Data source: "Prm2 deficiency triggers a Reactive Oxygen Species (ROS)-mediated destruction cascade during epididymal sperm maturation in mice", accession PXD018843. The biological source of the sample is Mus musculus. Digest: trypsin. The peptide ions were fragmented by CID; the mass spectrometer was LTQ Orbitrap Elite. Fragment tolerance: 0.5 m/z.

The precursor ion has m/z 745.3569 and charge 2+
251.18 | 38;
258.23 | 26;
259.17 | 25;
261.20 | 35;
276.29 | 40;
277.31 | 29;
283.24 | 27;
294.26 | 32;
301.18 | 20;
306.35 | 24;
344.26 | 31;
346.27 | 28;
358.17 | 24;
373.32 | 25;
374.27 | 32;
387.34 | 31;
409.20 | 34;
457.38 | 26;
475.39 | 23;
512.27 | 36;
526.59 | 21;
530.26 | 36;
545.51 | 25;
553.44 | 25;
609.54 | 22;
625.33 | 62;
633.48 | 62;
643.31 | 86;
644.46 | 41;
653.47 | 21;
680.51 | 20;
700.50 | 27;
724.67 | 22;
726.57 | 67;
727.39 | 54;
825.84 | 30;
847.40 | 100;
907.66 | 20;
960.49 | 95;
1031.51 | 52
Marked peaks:
* 276.29 = y(2) +EK
* 633.48 = y(5) +NNE
* 847.40 = y(7) +VD
* 960.49 = y(8) +L
* 1031.51 = y(9) +A
* 346.27 = b(3) +TDE
* 530.26 = b(5) +LA
* 643.31 = b(6) +L
* 258.23 = y(2)-H2O
* 512.27 = b(5)-H2O
* 625.33 = b(6)-H2O
* 644.46 = b(6) 13C
Rank 1: TDELALVDNNEEK
Est. probability: 0.99
Lower-ranked matches: n/a
Theoretical neutral mass: 1488.6944 Da
Precursor mass error: +3.3 ppm
Explained intensity: 45%
Cleavages seen: 6 of 12
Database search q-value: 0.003
Source protein: L-lactate dehydrogenase (Ldhal6b, Q8BVP2)
Position in protein: 95-107
Protein's organism: Mus musculus